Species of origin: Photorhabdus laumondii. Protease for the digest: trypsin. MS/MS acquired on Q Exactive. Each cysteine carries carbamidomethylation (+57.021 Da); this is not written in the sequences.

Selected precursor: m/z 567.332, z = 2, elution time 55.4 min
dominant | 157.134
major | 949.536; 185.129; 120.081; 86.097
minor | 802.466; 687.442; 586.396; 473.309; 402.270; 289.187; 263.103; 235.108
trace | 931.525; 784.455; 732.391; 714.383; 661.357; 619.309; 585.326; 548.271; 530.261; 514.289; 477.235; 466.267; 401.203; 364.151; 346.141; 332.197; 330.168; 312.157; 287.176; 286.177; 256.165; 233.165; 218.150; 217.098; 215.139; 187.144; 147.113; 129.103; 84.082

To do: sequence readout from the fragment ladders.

At charge 2+, a precursor m/z of 567.332 gives a neutral mass of 1132.649 Da.

y ladder, read from the C-terminal end, beginning with water plus a proton (19.018):
y1 147.113: +128.095 = K
y2 218.150: +71.037 = A
y3 289.187: +71.037 = A
y4 402.270: +113.083 = L/I
y5 473.309: +71.039 = A
y6 586.396: +113.087 = L/I
y7 687.442: +101.046 = T
y8 802.466: +115.024 = D
y9 949.536: +147.070 = F
Spacing between the final y ion and MH+: 184.12 = a gap (could be A + L/I, in either order)

b series, read from the N-terminus, beginning at a proton (1.007):
b2 185.129: +184.122 = a gap (could be A + L/I, in either order)
b3 332.197: +147.068 = F
b5 548.271: +216.074 = a gap (could be D + T, or E + S, in either order)
b6 661.357: +113.086 = L/I
b7 732.391: +71.034 = A

So far the sequence reads (184.122 Da)FDTLALAAK, with masses in place of the unread parts. L is written for L/I.

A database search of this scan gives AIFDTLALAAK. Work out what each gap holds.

Gap 184.122 -> AI (184.121)
Its calculated mass is 1132.649 Da, and the precursor gives 1132.649.

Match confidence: 99%
Fragment annotation: a2 at 157.13 | immonium L/I at 86.10 | y9 at 949.54 | immonium F at 120.08 | b2 at 185.13 | y8 at 802.47 | y7 at 687.44 | y3 at 289.19 | y5 at 473.31 | y4 at 402.27 | int(FD) at 263.10 | y6 at 586.40 | int(FD-CO) at 235.11 | b5 at 548.27 | y1-H2O at 129.10 | int(DTLA) at 401.20 | y2 at 218.15 | y1 at 147.11 | y9-H2O at 931.53 | int(FDT) at 364.15 | y8-H2O at 784.46 | b7 at 732.39 | b6 at 661.36 | y9-H2O²⁺ at 466.27 | b5-H2O at 530.26 | int(TLA) at 286.18 | int(ALA) at 256.17 | int(DTL-H2O) at 312.16 | int(TL) at 215.14 | immonium K-NH3 at 84.08 | b7-H2O at 714.38 | b3 at 332.20 | int(IFDT) at 477.24 | int(FDT-H2O) at 346.14 | int(TL-CO) at 187.14 | int(DTL) at 330.17